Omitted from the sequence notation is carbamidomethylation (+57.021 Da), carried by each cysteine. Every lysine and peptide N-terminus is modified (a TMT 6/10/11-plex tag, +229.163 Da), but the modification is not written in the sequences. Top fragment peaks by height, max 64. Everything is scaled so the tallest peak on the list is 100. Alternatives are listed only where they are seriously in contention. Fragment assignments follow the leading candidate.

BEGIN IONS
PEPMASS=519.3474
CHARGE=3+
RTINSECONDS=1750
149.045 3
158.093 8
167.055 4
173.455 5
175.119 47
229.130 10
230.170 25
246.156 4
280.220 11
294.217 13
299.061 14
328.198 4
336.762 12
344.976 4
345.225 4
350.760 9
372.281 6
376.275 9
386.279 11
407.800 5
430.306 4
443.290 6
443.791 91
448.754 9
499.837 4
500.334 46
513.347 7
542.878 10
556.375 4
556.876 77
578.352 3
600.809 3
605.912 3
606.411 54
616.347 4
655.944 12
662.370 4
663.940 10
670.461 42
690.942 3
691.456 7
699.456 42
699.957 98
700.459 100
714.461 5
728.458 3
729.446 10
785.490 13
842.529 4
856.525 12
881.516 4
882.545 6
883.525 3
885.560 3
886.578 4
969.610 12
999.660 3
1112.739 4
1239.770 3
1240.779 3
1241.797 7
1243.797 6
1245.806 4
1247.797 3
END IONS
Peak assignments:
y1 +R 175.119
y2 +A 246.156
y3 +V 345.225
y6 +LLV 670.461
y7 +D 785.490
y8 +A 856.525
y9 +L 969.610
b1^2 +K 294.217
b2^2 +L 350.760
b3^2 +A 386.279
b4 +D 886.578
b4^2 443.791
b5 +L 999.660
b5^2 500.334
b6 +L 1112.739
b6^2 556.876
b7^2 +V 606.411
b8^2 +V 655.944
b9^2 +A 691.456
y1-NH3 158.093
y2-NH3 229.130
y3-NH3 328.198
precursor-H2O^3 513.347
cleaved tag 230.170
Sequence: KLADLLVVAR 0.99
Formula: C66[13C]8H132N16[15N]2O17 | Precursor mass error: -1.5 ppm | Intensity explained: 54% | Bonds covered: 9 of 9 | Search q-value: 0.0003 | Observed mass: 1555.020 Da

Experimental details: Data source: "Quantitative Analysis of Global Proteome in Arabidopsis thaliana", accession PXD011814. The sample was obtained from Arabidopsis thaliana. The sample: material: seedling. The protease here was trypsin. The instrument was Q Exactive, and the fragmentation method was HCD.